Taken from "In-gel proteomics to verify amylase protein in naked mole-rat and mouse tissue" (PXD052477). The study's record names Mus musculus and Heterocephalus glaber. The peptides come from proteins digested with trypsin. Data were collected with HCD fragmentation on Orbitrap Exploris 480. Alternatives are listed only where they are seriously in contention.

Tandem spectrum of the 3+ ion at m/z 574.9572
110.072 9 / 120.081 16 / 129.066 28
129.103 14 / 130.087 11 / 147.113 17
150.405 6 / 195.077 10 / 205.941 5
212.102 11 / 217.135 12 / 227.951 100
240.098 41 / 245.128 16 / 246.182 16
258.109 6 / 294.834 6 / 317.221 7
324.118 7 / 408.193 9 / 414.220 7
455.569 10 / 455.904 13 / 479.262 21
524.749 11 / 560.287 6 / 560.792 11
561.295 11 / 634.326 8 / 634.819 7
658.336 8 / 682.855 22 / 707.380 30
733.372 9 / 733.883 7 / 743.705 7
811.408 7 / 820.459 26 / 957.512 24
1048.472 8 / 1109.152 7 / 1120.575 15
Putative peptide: EQTPFYHLFNEAVK [almost certain, 99%]
Formula: C81H115N19O23 | Calculated mass: 1721.8413 Da | Mass error: +4.9 ppm | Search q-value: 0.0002 | Neutral mass: 1721.850 Da | Order not shown by the fragments: E1-Q2, F9-E11
Peak labels:
  147.113 y1+
  246.182 y2+
  317.221 y3+
  707.380 y6+
  820.459 y7+
  957.512 y8+
  479.262 y8++
  1120.575 y9+
  560.792 y9++
  634.326 y10++
  682.855 y11++
  455.569 y11+++
  733.372 y12++
  258.109 b2+
  129.103 y1-H2O+
  130.087 y1-NH3+
  240.098 b2-H2O+
  217.135 int(PF-CO)
  245.128 int(PF)
  408.193 int(PFY)
  658.336 int(PFYHL)
  110.072 Imm-H
  120.081 Imm-F
  455.904 y11+++ 13C
  561.295 y9++ 13C